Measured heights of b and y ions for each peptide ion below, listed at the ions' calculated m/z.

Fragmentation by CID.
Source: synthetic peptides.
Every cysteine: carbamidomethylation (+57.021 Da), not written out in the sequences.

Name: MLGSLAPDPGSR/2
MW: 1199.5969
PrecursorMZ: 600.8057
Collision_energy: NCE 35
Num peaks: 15
245.132 5 b2
302.153 2 b3
389.185 6 b4
416.225 49 y4
478.743 3 y10++
502.269 18 b5
531.252 2 y5
535.285 3 y11++
573.307 50 b6
628.305 100 y6
699.342 57 y7
785.386 23 b8
812.426 14 y8
899.458 3 y9
956.480 17 y10

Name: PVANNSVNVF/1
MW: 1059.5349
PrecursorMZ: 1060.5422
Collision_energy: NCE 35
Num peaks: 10
382.208 4 b4
496.251 5 b5
565.298 3 y5
583.283 4 b6
682.352 13 b7
793.384 2 y7
796.395 11 b8
864.421 7 y8
895.463 100 b9
963.489 2 y9

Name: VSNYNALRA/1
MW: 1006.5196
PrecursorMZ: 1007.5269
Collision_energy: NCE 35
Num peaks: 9
359.240 15 y3
430.277 5 y4
464.214 6 b4
544.320 21 y5
649.294 24 b6
707.383 25 y6
762.378 28 b7
821.426 56 y7
918.479 100 b8

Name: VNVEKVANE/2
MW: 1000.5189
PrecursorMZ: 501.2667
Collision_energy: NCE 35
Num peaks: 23
148.060 3 y1
214.119 47 b2
262.103 18 y2
280.656 1 y5++
285.666 3 b5++
313.187 23 b3
333.140 7 y3
335.200 2 b6++
345.177 2 y6++
370.719 3 b7++
394.711 11 y7++
427.740 14 b8++
432.209 10 y4
442.230 14 b4
451.733 31 y8++
560.304 24 y5
570.325 10 b5
669.393 40 b6
689.346 61 y6
740.430 29 b7
788.415 100 y7
854.473 16 b8
902.458 9 y8

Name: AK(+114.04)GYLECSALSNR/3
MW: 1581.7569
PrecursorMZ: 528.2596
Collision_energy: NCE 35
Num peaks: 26
175.119 2 y1
245.143 2 y4++
280.661 3 y5++
289.162 12 y2
314.182 5 b2
324.179 8 b5++
371.204 1 b3
376.194 77 y3
388.701 16 b6++
404.193 37 y7++
468.714 35 y8++
489.278 100 y4
512.232 20 b8++
534.267 12 b4
547.750 43 b9++
560.315 30 y5
604.292 44 b10++
606.788 1 y10++
635.298 6 y11++
647.347 54 y6
704.830 6 b12++
776.394 21 b6
807.378 9 y7
936.420 5 y8
1023.456 2 b8
1094.494 2 b9

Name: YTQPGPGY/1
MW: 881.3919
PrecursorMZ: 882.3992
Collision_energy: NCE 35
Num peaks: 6
336.155 12 y3
393.177 5 y4
490.230 100 y5
547.251 3 b5
618.288 8 y6
701.325 2 b7

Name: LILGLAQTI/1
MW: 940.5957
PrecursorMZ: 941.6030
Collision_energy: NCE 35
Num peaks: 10
361.208 3 y3
397.281 8 b4
510.365 17 b5
545.329 2 y5
581.402 32 b6
602.351 12 y6
709.461 73 b7
715.435 45 y7
810.508 100 b8
828.519 8 y8

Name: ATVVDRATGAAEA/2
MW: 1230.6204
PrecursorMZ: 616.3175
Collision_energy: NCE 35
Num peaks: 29
219.098 6 y2
272.160 7 b3
290.135 14 y3
357.201 21 b7++
361.172 5 y4
371.229 5 b4
407.725 1 b8++
418.193 13 y5
431.207 2 y9++
436.235 3 b9++
471.754 14 b10++
480.741 4 y10++
486.256 8 b5
507.272 31 b11++
519.241 16 y6
530.275 11 y11++
571.794 100 b12++
580.799 16 y12++
590.278 9 y7
642.357 8 b6
713.394 21 b7
746.379 7 y8
814.442 43 b8
861.406 13 y9
871.463 20 b9
942.500 57 b10
960.474 10 y10
1013.537 44 b11
1059.543 3 y11

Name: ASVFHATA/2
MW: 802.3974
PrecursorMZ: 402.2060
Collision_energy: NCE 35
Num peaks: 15
159.076 34 b2
191.103 6 y2
200.103 13 y4++
258.145 6 b3
262.140 4 y3
307.158 17 b6++
323.171 51 y6++
357.682 49 b7++
366.687 15 y7++
542.272 9 b5
546.267 81 y5
613.309 9 b6
645.336 100 y6
714.357 45 b7
732.367 15 y7

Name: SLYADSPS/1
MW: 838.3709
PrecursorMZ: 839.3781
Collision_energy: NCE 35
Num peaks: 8
290.135 2 y3
364.187 5 b3
435.224 7 b4
476.199 4 y5
550.251 9 b5
637.283 100 b6
639.262 18 y6
734.336 5 b7

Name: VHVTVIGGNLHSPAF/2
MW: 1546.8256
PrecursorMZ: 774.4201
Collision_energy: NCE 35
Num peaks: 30
237.123 18 y2
334.176 18 y3
336.203 33 b3
393.201 2 y7++
421.208 12 y4
437.251 12 b4
495.790 1 b10++
536.319 36 b5
558.267 13 y5
564.320 4 b11++
606.822 2 y12++
607.836 10 b12++
649.403 54 b6
656.362 10 b13++
671.351 7 y6
691.881 79 b14++
706.425 21 b7
724.886 25 y14++
763.446 4 b8
785.394 4 y7
842.416 31 y8
877.489 9 b9
899.437 89 y9
990.573 16 b10
1012.521 100 y10
1111.589 18 y11
1127.632 25 b11
1212.637 49 y12
1214.664 43 b12
1311.717 48 b13

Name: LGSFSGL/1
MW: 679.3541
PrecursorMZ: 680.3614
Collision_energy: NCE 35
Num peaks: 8
258.145 16 b3
276.155 21 y3
405.213 57 b4
423.224 44 y4
492.245 100 b5
510.256 44 y5
549.267 65 b6
567.277 33 y6

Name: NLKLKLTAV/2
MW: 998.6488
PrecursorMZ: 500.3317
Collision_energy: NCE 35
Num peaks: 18
189.123 10 y2
228.134 29 b2
290.171 5 y3
356.229 10 b3
386.768 46 y7++
403.255 10 y4
406.274 6 b7++
441.792 52 b8++
443.310 26 y8++
469.313 35 b4
531.350 28 y5
597.408 9 b5
644.434 98 y6
710.492 20 b6
772.529 100 y7
811.540 16 b7
882.577 6 b8
885.613 2 y8